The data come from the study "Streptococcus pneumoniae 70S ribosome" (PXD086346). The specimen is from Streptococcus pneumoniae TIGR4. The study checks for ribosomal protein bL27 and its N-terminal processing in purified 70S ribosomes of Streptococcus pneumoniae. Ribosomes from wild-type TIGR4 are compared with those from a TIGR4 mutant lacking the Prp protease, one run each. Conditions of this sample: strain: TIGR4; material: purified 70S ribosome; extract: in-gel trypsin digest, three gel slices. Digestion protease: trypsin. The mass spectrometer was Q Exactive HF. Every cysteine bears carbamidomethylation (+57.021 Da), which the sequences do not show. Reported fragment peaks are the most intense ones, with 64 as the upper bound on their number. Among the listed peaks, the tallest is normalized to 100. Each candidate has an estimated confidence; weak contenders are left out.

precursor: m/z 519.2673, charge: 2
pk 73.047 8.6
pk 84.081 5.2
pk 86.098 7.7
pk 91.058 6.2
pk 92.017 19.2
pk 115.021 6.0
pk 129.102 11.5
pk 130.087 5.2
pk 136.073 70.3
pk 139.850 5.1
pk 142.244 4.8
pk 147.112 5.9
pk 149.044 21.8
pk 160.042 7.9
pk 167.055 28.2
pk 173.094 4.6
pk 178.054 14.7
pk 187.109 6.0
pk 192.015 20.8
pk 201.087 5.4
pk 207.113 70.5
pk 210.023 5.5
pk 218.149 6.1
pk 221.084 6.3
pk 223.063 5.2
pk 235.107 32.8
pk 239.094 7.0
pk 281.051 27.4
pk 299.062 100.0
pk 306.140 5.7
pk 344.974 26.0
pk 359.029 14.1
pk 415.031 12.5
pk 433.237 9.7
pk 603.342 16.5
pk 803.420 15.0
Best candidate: AYAEGLSQAK
Chance of being right: 0.99
Other candidates: none in contention
Chemical formula: C45H72N12O16
Error: +1.1 ppm
Share of listed intensity explained: 42%
Backbone bonds with an ion: 6 of 9
From protein: Zinc-binding lipoprotein AdcA (adcA, O05703)
Position in protein: 187-196
Taxon: Streptococcus pneumoniae
Precursor neutral mass: 1036.520 Da
Order taken from the database: A1-Y2, G5-L6, S7-Q8
Peak identities: 147.11 y1, 218.15 y2, 433.24 y4, 603.34 y6, 803.42 y8, 235.11 b2, 306.14 b3, 129.10 y1-H2O, 130.09 y1-NH3, 207.11 a2, 84.08 imm K-NH3, 86.10 imm L/I, 136.07 imm Y